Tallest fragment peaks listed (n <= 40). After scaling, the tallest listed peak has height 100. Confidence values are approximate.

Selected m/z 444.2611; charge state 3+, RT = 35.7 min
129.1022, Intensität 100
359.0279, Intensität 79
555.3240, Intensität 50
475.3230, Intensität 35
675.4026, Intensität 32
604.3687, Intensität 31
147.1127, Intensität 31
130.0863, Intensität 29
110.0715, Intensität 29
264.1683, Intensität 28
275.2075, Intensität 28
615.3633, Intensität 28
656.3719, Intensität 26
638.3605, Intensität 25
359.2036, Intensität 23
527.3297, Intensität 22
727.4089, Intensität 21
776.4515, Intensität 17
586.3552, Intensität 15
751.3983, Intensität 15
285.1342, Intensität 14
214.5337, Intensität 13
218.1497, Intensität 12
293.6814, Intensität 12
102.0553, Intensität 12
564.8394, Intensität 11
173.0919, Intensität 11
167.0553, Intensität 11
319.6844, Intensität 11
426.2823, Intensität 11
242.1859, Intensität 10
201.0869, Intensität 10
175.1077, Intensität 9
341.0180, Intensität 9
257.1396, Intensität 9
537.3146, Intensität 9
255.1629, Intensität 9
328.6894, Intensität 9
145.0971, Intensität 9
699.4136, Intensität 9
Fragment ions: -
Suggested sequence: no confident match

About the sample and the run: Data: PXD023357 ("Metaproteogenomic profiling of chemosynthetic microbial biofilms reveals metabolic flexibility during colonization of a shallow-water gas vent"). Conditions of this sample: organism: microbial mat metagenome (Epsilon- and Gammaproteobacteria); material: filamentous microbial biofilm; setting: shallow-water marine gas vent, about 3 m depth; extract: total protein, Laemmli buffer and urea, in-gel trypsin digest; method: label-free nanoLC-MS/MS, C18, Q Exactive HF, data-dependent acquisition. Protease used: trypsin.